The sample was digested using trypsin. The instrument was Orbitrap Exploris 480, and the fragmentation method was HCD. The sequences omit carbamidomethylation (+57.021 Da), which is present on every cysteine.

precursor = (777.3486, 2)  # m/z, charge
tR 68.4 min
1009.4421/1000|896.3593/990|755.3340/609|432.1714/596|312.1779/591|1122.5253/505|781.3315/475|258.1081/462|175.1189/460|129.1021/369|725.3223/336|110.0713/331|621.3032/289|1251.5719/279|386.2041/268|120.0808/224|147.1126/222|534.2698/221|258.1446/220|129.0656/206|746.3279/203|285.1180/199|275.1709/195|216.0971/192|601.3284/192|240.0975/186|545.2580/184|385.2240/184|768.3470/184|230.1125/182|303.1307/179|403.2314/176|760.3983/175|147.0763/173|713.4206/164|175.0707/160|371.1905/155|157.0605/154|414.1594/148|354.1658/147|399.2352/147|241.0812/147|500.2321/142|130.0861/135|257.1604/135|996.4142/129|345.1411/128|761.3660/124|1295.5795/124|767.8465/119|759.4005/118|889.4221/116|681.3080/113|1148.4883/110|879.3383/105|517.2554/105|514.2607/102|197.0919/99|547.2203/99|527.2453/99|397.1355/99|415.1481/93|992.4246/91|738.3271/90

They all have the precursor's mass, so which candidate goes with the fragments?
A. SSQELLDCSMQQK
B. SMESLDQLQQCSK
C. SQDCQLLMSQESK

(A)

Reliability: 99%
Peaks accounted for: y8 = 1009.4421 | y7 = 896.3593 | b4 = 432.1714 | y9 = 1122.5253 | y6 = 781.3315 | int(QE) = 258.1081 | y1-H2O = 129.1021 | y12-NH3++ = 725.3223 | y5 = 621.3032 | y10 = 1251.5719 | y3-NH3 = 386.2041 | y1 = 147.1126 | y4 = 534.2698 | y2-NH3 = 258.1446 | b3-H2O = 285.1180 | y2 = 275.1709 | int(SQ) = 216.0971 | int(QE-H2O) = 240.0975 | b5 = 545.2580 | parent-H2O++ = 768.3470 | int(QE-CO) = 230.1125 | b3 = 303.1307 | y3 = 403.2314 | a2 = 147.0763 | b2 = 175.0707 | int(QEL) = 371.1905 | b2-H2O = 157.0605 | b4-H2O = 414.1594 | y1-NH3 = 130.0861 | y2-H2O = 257.1604 | int(SQE) = 345.1411 | y11-H2O++ = 681.3080 | y7-NH3 = 879.3383 | b5-H2O = 527.2453 | b4-NH3 = 415.1481 | y8-NH3 = 992.4246